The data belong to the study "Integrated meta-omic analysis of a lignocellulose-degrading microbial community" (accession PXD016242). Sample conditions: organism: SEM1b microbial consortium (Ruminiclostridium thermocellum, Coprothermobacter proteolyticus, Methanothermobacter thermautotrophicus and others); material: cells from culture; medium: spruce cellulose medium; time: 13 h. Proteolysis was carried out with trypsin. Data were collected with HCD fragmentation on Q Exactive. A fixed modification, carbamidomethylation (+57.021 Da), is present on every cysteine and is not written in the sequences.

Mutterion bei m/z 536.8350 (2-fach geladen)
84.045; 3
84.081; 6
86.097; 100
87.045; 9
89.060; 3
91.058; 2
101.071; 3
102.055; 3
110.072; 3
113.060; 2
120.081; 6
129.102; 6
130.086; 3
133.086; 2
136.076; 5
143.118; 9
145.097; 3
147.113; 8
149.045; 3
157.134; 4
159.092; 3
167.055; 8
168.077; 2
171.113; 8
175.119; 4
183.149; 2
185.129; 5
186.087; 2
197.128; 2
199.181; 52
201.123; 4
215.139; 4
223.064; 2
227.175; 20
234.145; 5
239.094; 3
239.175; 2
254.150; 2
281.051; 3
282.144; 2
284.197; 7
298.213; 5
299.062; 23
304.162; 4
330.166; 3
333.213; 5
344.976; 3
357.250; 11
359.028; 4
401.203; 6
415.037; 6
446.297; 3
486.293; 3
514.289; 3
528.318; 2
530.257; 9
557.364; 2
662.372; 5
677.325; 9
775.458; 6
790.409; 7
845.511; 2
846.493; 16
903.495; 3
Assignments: 147.113 (y1 +K), 234.145 (y2 +S), 333.213 (y3 +V), 446.297 (y4 +I), 662.372 (y6 +TN(+0.98)), 775.458 (y7 +L), 846.493 (y8 +A), 227.175 (b2 +LI), 298.213 (b3 +A), 129.102 (y1-18), 130.086 (y1-17), 199.181 (a2), 528.318 (prec-17(2+)), 157.134 (int(IA-28)), 185.129 (int(IA)), 197.128 (int(LT-18)), 215.139 (int(LT)), 330.166 (int(LTN(+0.98))), 401.203 (int(ALTN(+0.98))), 84.081 (immonium K-17), 86.097 (immonium L/I)
Best candidate: LIALTN(+0.98)IVSK, firm, 98%
Theoretical neutral mass: 1071.6540 Da
Precursor error: +1.4 ppm
Bond coverage: 7 of 9
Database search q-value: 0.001
Observed mass: 1071.655 Da